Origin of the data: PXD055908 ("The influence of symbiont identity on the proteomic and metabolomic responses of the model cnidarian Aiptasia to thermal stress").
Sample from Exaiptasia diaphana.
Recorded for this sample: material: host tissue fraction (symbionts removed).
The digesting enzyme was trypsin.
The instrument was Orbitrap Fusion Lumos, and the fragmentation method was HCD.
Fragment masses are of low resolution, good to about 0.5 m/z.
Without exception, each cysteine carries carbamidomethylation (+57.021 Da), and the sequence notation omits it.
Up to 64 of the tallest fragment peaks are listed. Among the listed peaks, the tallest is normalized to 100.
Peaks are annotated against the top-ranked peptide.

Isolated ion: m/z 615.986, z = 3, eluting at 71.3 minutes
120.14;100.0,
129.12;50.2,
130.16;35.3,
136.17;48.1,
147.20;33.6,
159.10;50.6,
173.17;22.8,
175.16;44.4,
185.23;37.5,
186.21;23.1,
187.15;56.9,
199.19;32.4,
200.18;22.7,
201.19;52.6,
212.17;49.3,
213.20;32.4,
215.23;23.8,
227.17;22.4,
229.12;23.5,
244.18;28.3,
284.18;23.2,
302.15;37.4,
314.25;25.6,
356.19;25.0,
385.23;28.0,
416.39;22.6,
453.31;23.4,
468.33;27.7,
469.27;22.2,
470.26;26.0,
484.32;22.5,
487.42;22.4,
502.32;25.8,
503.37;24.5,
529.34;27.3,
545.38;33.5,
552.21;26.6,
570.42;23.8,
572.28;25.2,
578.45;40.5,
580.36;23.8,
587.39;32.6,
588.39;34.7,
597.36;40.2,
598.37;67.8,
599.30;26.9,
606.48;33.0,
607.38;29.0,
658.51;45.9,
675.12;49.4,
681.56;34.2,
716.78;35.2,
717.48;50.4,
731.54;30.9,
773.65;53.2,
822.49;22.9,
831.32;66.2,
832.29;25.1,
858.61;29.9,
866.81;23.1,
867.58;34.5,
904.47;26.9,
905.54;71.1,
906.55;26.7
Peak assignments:
175.16 y1
416.39 y3
529.34 y4
658.51 y5
773.65 y6
606.48 y9^2+
675.12 y10^2+
731.54 y11^2+
185.23 b2
314.25 b3
385.23 b4
120.14 F immonium
136.17 Y immonium
Suggested sequence: [Acetyl]-AAEAIHQYFDEILKR
ID confidence: near certain
Share of listed intensity explained: 24% | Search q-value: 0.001 | From protein: Uncharacterized protein (A0A913WQA5) | Protein positions: 2-16 | Precursor neutral mass: 1844.936 Da